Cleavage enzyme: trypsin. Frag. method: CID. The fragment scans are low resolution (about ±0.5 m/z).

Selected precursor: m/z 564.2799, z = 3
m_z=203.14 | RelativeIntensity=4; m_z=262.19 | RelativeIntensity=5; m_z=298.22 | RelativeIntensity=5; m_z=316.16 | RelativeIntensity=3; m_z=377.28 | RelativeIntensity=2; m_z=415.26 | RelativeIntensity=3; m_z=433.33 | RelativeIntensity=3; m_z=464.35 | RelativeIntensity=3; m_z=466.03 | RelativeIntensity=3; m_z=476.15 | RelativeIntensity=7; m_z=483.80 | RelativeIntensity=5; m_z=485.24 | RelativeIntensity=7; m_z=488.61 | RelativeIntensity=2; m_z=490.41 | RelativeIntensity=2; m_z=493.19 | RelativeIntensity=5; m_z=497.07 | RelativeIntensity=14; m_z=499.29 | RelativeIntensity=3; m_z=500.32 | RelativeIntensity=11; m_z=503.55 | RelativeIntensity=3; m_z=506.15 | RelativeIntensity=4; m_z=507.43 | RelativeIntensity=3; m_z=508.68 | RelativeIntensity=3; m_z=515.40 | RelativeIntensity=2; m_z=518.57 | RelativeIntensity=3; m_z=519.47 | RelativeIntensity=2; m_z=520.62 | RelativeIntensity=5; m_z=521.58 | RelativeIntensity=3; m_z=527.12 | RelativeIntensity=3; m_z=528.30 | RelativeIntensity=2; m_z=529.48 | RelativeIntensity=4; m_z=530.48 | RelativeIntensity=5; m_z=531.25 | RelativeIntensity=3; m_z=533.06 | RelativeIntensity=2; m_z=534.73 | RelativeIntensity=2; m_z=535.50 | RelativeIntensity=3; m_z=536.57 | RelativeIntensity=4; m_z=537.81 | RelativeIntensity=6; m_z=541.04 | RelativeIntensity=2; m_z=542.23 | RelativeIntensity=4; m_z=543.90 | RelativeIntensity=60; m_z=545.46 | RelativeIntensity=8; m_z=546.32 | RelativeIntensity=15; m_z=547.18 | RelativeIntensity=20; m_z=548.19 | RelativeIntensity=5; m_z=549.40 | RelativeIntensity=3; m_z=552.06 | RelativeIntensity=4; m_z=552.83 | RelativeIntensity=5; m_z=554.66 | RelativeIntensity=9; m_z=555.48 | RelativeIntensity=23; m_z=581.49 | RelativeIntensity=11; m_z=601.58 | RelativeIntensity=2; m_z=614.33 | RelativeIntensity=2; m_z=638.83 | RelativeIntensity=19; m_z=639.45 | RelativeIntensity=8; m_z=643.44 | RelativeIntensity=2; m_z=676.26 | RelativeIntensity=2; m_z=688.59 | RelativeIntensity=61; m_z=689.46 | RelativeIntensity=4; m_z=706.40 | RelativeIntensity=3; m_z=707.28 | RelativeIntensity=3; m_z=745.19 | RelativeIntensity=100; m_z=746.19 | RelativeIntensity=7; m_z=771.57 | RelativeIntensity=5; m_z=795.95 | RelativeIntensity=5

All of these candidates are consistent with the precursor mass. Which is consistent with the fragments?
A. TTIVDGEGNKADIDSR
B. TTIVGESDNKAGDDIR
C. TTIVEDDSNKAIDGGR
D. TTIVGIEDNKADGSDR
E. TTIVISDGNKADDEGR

Best fit: A

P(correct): 99%
Ion assignments:
  203.14 b(2)
  262.19 y(2)
  316.16 b(3)
  377.28 y(3)
  415.26 b(4)
  490.41 y(4)
  497.07 y(14)^3+
  543.90 b(11)^2+
  581.49 y(11)^2+
  638.83 y(12)^2+
  676.26 y(6)
  688.59 y(13)^2+
  745.19 y(14)^2+